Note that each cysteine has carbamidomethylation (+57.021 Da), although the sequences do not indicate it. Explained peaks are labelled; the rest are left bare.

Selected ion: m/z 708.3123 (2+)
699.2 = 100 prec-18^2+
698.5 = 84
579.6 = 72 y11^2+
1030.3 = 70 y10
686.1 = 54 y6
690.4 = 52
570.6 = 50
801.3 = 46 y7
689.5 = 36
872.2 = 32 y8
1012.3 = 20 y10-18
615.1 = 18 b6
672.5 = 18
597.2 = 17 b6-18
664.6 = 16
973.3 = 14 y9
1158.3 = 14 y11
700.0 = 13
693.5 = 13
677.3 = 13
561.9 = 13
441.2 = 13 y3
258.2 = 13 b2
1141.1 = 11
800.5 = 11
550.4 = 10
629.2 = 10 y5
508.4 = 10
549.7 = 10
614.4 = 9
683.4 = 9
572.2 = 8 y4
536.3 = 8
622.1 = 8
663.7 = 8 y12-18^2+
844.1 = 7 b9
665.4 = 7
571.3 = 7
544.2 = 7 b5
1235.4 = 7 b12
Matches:
  AWQGTADGGMMER(+6) [confident, 99%]
Modified residues: a heavy SILAC label on R13
Chemical formula: C51[13C]6H88N18O20S2
Calculated monoisotopic mass: 1414.6065 Da
Intensity explained: 57%
Backbone bonds with an ion: 10 of 12
Protein's organism: Mus musculus

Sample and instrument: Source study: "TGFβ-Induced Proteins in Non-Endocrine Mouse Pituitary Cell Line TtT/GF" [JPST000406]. Organism: Mus musculus. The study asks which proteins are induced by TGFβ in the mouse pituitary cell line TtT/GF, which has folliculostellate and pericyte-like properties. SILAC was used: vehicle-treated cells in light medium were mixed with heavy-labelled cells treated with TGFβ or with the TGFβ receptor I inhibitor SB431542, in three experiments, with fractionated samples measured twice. Sample conditions: strain: TtT/GF; material: cultured cells; silac mix: vehicle (light) and TGFβ (heavy); fraction: fraction 3. The protein sample was treated with trypsin for digestion. Instrument | LTQ Orbitrap. Low-resolution MS/MS; allow 0.5 m/z on fragment masses.